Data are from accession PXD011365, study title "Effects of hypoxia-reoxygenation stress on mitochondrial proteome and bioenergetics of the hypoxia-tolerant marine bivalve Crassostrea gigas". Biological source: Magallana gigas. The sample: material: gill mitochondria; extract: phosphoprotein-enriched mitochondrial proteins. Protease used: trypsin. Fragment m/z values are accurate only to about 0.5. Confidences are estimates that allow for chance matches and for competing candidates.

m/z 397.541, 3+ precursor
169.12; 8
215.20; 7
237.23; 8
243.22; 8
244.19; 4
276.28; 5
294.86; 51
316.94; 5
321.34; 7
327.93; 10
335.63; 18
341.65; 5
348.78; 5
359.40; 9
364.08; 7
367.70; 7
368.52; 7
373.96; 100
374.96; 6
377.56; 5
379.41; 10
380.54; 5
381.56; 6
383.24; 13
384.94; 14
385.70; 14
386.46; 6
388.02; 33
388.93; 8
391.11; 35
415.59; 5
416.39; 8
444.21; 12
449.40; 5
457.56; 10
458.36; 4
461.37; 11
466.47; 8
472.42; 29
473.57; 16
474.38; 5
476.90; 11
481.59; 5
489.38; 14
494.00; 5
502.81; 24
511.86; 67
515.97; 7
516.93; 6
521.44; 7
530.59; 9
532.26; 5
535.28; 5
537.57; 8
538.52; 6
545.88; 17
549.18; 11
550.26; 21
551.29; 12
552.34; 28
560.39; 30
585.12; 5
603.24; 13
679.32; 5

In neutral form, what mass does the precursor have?
With 1.00728 as the proton mass, (m/z − 1.00728) × 3 = 1189.601 Da.

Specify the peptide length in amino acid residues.
Peptide length = 11 residues.

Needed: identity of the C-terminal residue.
Lysine (K)

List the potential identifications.
APTMSDDKVVK 95%

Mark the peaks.
169.12 → b2
237.23 → y4++
294.86 → y5++
373.96 → y10+++
383.24 → b4-H2O
461.37 → y8++
511.86 → y9++
560.39 → y10++
603.24 → b6

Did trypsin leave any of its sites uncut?
1 left uncut: after K8.